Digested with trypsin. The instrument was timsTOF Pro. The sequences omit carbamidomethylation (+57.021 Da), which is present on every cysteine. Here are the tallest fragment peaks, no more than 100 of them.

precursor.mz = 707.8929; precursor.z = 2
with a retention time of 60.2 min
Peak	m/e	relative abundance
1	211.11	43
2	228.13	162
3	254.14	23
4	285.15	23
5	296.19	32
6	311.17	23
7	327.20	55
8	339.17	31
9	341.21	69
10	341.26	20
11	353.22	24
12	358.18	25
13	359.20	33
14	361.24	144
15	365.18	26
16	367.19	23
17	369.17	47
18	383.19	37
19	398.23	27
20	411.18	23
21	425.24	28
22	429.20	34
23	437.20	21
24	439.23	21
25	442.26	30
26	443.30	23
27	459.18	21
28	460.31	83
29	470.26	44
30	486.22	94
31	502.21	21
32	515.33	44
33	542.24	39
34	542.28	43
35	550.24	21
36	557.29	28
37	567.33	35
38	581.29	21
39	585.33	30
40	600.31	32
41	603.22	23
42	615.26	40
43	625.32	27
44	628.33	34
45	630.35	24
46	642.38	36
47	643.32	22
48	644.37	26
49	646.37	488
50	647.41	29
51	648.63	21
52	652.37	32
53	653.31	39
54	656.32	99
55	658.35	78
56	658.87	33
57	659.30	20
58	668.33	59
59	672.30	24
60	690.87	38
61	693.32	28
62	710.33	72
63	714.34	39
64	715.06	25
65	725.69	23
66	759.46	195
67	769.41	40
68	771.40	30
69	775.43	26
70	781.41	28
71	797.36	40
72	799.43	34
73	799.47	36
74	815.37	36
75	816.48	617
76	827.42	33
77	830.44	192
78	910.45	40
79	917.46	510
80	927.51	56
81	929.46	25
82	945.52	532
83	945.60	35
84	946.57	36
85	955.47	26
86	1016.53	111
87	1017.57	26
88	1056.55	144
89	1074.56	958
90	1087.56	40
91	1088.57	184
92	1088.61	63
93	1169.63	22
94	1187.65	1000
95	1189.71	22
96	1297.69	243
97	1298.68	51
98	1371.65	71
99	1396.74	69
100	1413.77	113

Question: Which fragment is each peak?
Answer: 211.11 (b2-NH3+), 228.13 (b2+), 341.21 (b3+), 361.24 (y3+), 429.20 (int IEEG), 442.26 (a4+), 460.31 (y4+), 470.26 (b4+), 581.29 (b5-H2O+), 585.33 (y11-H2O++), 628.33 (a6+), 646.37 (y6+), 656.32 (b6+), 658.35 (y12++), 759.46 (y7+), 769.41 (b7+), 816.48 (y8+), 927.51 (y9-H2O+), 945.52 (y9+), 955.47 (b9+), 1056.55 (y10-H2O+), 1074.56 (y10+), 1169.63 (y11-H2O+), 1187.65 (y11+), 1297.69 (y12-H2O+), 1298.68 (y12-NH3+)

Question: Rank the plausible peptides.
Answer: VQIEEGIGEVTLK (0.99)
Likely interfering peptide: LNVAVSGEEINIR, charge 2, m/z 707.39; its peaks: 327.20 (b3+), 515.33 (y4+), 830.44 (y7+), 917.46 (y8+), 1016.53 (y9+), 1087.56 (y10+)